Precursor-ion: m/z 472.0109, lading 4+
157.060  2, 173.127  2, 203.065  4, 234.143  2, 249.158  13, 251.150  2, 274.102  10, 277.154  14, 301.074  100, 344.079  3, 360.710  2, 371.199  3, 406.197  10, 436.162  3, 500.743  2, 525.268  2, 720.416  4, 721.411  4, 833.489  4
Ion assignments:
| m/z | ion |
|---|---|
| 277.154 | b2 |
| 249.158 | a2 |
| 406.197 | b3 |
| 274.102 | internal-SDA |
| 720.416 | y6 |
| 833.489 | y7 |
| 371.199 | y3 |
| 360.710 | y6 2+ |
| 234.143 | y2 |
Likeliest peptide: YLEFISDAIIHVLHSK
Reliability: strong
Next best: nothing close
Monoisotopic mass: 1884.0145 Da
Intensity explained: 33%
Backbone bonds with an ion: 6 of 15
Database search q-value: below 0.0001
Protein match: Myoglobin (MB, P68082)
Species: Equus caballus
Observed mass: 1884.014 Da
Residues the ladder does not order: Y1-L2, F4-I9, H11-L13, S15-K16

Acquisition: Sample organism: Pseudomonas aeruginosa PAO1. Digestion: trypsin. The measurements were made on Q Exactive.